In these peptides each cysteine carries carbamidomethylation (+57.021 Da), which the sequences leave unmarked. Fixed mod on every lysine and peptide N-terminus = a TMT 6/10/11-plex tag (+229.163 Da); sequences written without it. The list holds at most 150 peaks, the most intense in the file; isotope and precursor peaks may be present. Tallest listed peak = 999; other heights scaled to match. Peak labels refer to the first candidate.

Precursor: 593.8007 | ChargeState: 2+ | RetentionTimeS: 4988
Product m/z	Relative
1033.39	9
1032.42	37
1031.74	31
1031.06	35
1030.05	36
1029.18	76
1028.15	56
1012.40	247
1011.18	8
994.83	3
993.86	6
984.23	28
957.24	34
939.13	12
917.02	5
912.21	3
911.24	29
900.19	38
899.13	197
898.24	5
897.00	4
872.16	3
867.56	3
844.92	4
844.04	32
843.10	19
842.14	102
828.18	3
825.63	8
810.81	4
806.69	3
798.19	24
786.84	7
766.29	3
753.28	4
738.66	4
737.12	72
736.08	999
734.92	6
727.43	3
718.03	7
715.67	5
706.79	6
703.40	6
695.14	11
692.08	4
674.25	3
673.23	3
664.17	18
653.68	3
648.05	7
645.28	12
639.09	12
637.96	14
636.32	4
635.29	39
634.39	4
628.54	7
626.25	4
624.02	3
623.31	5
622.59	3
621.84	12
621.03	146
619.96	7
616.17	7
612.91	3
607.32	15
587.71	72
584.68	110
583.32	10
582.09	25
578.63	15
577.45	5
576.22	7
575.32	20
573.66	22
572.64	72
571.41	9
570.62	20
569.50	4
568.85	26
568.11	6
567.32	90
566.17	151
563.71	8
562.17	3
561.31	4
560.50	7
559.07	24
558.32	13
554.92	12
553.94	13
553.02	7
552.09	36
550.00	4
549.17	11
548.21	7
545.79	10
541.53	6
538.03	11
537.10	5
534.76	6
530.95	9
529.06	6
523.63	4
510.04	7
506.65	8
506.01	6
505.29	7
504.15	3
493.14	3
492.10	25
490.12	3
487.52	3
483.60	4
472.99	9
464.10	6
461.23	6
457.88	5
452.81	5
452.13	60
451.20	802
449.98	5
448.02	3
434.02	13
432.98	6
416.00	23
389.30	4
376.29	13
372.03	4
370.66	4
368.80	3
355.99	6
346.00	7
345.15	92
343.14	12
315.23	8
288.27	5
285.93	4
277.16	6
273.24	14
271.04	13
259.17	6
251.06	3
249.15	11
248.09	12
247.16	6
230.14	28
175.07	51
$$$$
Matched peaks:
mz,ion
175.07,y1 +R
451.20,y3 +YI
566.17,y4 +D
842.14,y6 +FE
345.15,b1 +D
492.10,b2 +F
621.03,b3 +E
736.08,b4 +D
899.13,b5 +Y
1012.40,b6 +I
584.68,p-H2O^2
452.13,y3+i
493.14,b2+i
621.84,b3+i
737.12,b4+i
843.10,y6+i
900.19,b5+i
Best candidate: DFEDYIR
Match confidence: 99%
Calculated monoisotopic mass: 1185.5869 Da; Precursor mass error: -0.0 ppm; Matched intensity: 66%; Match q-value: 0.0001

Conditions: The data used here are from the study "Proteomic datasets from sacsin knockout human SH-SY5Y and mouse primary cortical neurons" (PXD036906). Organism: Mus musculus. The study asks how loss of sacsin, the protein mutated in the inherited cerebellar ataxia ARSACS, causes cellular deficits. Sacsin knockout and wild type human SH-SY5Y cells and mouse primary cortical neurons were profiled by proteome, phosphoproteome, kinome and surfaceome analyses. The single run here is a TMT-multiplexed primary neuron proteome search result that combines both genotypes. The protease here was trypsin. Fragmentation was done with CID. MS2 resolution: low (0.5 m/z tolerance).